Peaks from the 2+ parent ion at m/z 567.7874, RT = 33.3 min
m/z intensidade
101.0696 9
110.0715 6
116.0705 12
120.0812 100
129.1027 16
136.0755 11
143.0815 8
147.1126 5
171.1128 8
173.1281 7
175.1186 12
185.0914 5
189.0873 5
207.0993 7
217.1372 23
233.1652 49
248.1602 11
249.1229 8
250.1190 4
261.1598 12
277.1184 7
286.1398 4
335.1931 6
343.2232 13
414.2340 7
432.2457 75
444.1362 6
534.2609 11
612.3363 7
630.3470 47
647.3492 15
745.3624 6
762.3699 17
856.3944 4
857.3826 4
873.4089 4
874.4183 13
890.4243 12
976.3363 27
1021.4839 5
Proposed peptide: IFEDPTPSTK, 99%
Modifications: none; Monoisotopic mass: 1133.5605 Da; Precursor error: -0.2 ppm; Explained intensity: 64%; Backbone bonds with an ion: 7 of 9; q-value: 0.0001; Precursor neutral mass: 1133.560 Da; Order taken from the database: E3-D4, P5-T6
What each peak is:
120.08 imm F
129.10 y1-H2O
147.11 y1
185.09 internal-PS
189.09 internal-ST
233.17 a2
248.16 y2
249.12 internal-FE-CO
261.16 b2
277.12 internal-FE
286.14 internal-TPS
335.19 y3
414.23 y4-H2O
432.25 y4
612.34 y6-H2O
630.35 y6
857.38 y8-NH3
874.42 y8
1021.48 y9

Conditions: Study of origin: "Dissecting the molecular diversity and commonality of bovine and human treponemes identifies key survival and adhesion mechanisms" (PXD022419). The sample: material: cell pellet. For digestion, trypsin was used. Note that the instrument was Q Exactive.